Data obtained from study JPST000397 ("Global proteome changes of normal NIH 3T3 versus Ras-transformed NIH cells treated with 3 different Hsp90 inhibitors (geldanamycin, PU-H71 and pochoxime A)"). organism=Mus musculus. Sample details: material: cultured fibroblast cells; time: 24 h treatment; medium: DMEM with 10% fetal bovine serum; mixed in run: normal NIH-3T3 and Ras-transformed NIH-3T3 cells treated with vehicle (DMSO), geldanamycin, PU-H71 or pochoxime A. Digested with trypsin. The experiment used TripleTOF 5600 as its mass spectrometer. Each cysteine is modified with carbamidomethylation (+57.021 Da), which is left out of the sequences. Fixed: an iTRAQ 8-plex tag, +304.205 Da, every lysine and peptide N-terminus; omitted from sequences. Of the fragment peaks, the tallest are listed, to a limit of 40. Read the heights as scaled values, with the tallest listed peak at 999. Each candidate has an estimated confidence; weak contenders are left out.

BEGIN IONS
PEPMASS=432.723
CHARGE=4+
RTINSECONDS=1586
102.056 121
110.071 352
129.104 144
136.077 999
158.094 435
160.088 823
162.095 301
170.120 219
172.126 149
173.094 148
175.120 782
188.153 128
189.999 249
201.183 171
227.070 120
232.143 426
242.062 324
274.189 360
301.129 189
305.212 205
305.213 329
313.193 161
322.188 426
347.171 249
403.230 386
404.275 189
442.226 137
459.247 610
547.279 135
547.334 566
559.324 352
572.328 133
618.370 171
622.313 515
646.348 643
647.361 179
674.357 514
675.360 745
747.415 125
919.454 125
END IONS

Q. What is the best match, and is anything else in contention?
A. ELAEDGYSGVEVR (prob. 0.99)

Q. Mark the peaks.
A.
y1: 175.12
y2: 274.19
y3: 403.23
y5: 559.32
y6: 646.35
b2: 547.33
b3: 618.37
b4: 747.42
b6: 919.45
y1-NH3: 158.09
Y immonium: 136.08
cleaved tag: 305.21

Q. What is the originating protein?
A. Small ribosomal subunit protein uS3 (Rps3, P62908), residues 28 to 40.